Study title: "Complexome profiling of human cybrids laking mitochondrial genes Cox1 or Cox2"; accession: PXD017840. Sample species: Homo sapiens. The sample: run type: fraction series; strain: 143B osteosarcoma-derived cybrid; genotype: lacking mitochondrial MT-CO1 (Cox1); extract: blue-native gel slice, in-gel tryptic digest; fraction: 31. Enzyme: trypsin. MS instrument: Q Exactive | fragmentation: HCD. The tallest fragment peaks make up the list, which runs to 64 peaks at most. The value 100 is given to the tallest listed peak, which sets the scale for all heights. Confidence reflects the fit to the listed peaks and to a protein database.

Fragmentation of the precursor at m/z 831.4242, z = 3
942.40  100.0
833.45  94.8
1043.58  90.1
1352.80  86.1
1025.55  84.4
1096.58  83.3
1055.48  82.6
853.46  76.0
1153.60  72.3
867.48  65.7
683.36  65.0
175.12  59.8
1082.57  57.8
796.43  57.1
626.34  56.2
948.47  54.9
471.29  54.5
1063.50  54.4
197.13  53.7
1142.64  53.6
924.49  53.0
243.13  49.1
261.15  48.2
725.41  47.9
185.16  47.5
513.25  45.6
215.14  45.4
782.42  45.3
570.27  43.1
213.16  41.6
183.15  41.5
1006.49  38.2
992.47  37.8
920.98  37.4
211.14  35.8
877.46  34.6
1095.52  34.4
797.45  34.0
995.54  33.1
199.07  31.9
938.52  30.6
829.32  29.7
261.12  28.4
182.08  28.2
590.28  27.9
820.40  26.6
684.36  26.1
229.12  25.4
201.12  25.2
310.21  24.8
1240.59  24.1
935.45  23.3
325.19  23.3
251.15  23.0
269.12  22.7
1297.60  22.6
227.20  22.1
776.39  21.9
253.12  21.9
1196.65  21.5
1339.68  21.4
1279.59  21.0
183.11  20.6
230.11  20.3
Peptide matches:
1. K[Carbamidomethyl]NFESLSEAFSVASAAAVLSHNR - outside chance, 25%
2. KNFE[Carbamidomethyl]SLSEAFSVASAAAVLSHNR - outside chance, 15%
3. [Carbamidomethyl]-KNFESLSEAFSVASAAAVLSHNR - outside chance, 10%
4. KNFESLSEAFSVASAAAVLSH[Carbamidomethyl]NR - outside chance, 10%
The peaks do not settle the modification site.
Precursor neutral mass: 2491.251 Da
Matched peaks (best match): 175.12 [y1]; 230.11 [internal-ASA]; 513.25 [y4]; 626.34 [y5]; 725.41 [y6]; 776.39 [b6]; 796.43 [y7]; 867.48 [y8]; 938.52 [y9]; 992.47 [b8]; 1025.55 [y10]; 1063.50 [b9]; 1096.58 [y11]; 1279.59 [b11-H2O]; 1297.60 [b11]